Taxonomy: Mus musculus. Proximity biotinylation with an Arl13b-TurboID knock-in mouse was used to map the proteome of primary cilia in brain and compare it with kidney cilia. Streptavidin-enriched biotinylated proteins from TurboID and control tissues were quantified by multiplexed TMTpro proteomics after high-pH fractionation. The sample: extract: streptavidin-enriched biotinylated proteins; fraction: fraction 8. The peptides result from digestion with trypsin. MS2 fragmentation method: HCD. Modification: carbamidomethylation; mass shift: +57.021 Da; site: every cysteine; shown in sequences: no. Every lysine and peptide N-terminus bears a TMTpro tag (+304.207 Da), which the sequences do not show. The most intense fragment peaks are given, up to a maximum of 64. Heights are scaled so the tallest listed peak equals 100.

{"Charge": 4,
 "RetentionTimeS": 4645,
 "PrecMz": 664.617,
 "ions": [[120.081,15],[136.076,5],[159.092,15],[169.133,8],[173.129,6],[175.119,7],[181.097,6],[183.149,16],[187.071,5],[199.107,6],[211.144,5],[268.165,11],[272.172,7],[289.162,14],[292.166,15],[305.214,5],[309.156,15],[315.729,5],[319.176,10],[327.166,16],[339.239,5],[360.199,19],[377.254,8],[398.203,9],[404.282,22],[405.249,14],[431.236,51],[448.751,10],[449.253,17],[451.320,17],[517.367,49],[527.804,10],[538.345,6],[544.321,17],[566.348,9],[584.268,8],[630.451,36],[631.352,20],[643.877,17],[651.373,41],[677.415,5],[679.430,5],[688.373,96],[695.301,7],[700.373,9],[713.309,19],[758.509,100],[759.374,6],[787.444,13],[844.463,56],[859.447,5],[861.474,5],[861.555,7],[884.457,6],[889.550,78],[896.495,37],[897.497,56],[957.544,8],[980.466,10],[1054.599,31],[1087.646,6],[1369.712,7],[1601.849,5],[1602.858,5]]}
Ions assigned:
y1: 175.119
y3: 289.162
y4: 360.199
y5: 431.236
y6: 544.321
y7: 631.352
y8: 688.373
y9: 787.444
y10: 844.463
y11: 957.544
y12: 1054.599
y12^2: 527.804
y15: 1369.712
b1: 404.282
b2: 517.367
b3: 630.451
b4: 758.509
b5: 889.550
b7: 1087.646
b12: 1601.849
a5: 861.555
internal PT-H2O: 181.097
internal PL-CO: 183.149
internal GE: 187.071
internal PT: 199.107
internal PL: 211.144
internal PLG: 268.165
internal PTQ-H2O: 309.156
internal PTQ: 327.166
internal PTQA: 398.203
internal PTQAGE: 584.268
cleaved tag: 305.214
b12 isotope: 1602.858
ID: VLLQMPTQAGEEPLGVGSIAAGGR [99%]
Mods: only the fixed ones | Chemical formula: C109[13C]7H196N30[15N]2O36S | Cleavages seen: 18 of 23 | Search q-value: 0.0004 | Protein match: Histidine--tRNA ligase, cytoplasmic (Hars1, Q61035) | Organism: Mus musculus | Measured neutral mass: 2654.439 Da | Cleavage: one end was not made by the enzyme